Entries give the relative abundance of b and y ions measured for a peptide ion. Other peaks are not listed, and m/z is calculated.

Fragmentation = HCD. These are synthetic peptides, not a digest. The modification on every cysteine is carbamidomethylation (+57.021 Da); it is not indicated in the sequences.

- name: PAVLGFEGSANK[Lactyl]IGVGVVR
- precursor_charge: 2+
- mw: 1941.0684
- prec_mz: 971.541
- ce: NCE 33
mz	norm. int.	Annotation
169.097	999	b2
175.119	154	y1
268.166	980	b3
274.187	44	y2
373.256	31	y3
381.250	150	b4
430.277	206	y4
438.271	99	b5
529.346	49	y5
585.340	73	b6
586.367	352	y6
699.451	184	y7
714.382	65	b7
771.404	16	b8
858.436	23	b9
899.567	111	y8
929.473	18	b10
1013.610	197	y9
1043.516	19	b11
1084.647	165	y10
1171.679	173	y11
1228.701	647	y12
1243.632	30	b12
1357.743	473	y13
1504.812	259	y14
1561.833	766	y15
1674.917	359	y16
1773.986	35	y17
END

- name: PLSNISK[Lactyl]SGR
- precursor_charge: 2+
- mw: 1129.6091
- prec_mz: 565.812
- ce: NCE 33
mz	norm. int.	Annotation
175.119	62	y1
211.144	166	b2
298.176	80	b3
319.172	50	y3
412.219	63	b4
525.303	44	b5
606.321	333	y5
719.405	129	y6
833.448	159	y7
920.480	999	y8
1033.564	294	y9
END

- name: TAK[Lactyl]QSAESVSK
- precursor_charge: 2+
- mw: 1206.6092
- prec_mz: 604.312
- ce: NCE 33
mz	norm. int.	Annotation
147.113	126	y1
173.092	216	b2
234.145	334	y2
330.172	13	b6++
333.213	75	y3
373.208	468	b3
420.245	228	y4
518.269	408	y9++
549.288	127	y5
553.788	19	y10++
588.299	19	b5
620.325	216	y6
707.357	999	y7
835.416	730	y8
1035.532	487	y9
1106.569	50	y10
END

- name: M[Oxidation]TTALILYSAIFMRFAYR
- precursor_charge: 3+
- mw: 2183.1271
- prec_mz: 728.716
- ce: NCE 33
mz	norm. int.	Annotation
175.119	999	y1
338.182	501	y2
495.753	253	y7++
534.259	524	b5
556.288	435	y4
825.945	680	y13++
843.429	158	y6
1010.523	165	b9
1019.053	686	y17++
1174.619	260	y9
1650.882	135	y13
END

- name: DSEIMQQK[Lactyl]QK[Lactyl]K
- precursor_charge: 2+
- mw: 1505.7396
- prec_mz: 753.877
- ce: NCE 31
mz	norm. int.	Annotation
147.113	322	y1
203.066	233	b2
332.109	999	b3
347.229	351	y2
445.193	384	b4
466.264	29	y6++
475.287	193	y3
531.784	84	y7++
576.233	78	b5
588.326	8	y8++
675.404	425	y4
696.364	4	y10++
704.292	58	b6
803.462	417	y5
832.351	27	b7
931.521	471	y6
1032.467	27	b8
1062.561	858	y7
1160.525	2	b9
1175.645	197	y8
1304.688	33	y9
1360.641	12	b10
END

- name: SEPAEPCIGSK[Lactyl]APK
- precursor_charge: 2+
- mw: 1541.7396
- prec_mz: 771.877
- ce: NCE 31
mz	norm. int.	Annotation
147.113	234	y1
217.082	510	b2
244.166	546	y2
315.203	149	y3
385.172	117	b4
514.214	279	b5
515.273	36	y9++
515.319	104	y4
602.351	146	y5
659.372	999	y6
771.298	178	b7
1158.582	23	y10
END

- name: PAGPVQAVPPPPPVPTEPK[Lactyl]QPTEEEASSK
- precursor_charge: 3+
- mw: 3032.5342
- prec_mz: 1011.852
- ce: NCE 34
mz	norm. int.	Annotation
147.113	72	y1
169.097	31	b2
226.119	80	b3
234.145	106	y2
321.177	98	y3
323.171	22	b4
392.214	93	y4
422.240	185	b5
521.257	77	y5
550.298	123	b6
621.336	356	b7
650.299	105	y6
653.312	23	y11++
701.838	307	y12++
720.404	692	b8
779.342	66	y7
817.457	113	b9
865.410	133	y15++
914.509	95	b10
977.442	823	y9
1011.562	999	b11
1011.997	144	y18++
1060.523	93	y19++
1105.501	109	y10
1109.050	63	y20++
1157.576	36	y21++
1304.736	88	b14
1400.706	122	b27++
1402.670	533	y12
1531.712	45	y13
1729.813	209	y15
END

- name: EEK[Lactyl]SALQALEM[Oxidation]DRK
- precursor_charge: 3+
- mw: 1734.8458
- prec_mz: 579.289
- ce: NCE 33
mz	norm. int.	Annotation
147.113	350	y1
259.092	44	b2
283.142	53	y4++
303.214	490	y2
347.663	48	y5++
404.205	170	y6++
418.241	81	y3
439.724	207	y7++
459.209	133	b3
503.753	187	y8++
560.295	377	y9++
565.276	329	y4
595.814	299	y10++
617.278	58	b5
639.330	999	y11++
694.319	652	y5
730.362	66	b6
739.388	455	y12++
807.403	597	y6
878.440	934	y7
1006.499	395	y8
1119.583	103	y9
END

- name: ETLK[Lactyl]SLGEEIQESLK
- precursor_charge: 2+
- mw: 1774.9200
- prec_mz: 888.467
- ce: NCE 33
mz	norm. int.	Annotation
147.113	60	y1
231.098	40	b2
260.197	141	y2
344.182	59	b3
347.229	87	y3
476.271	27	y4
846.457	999	y7
END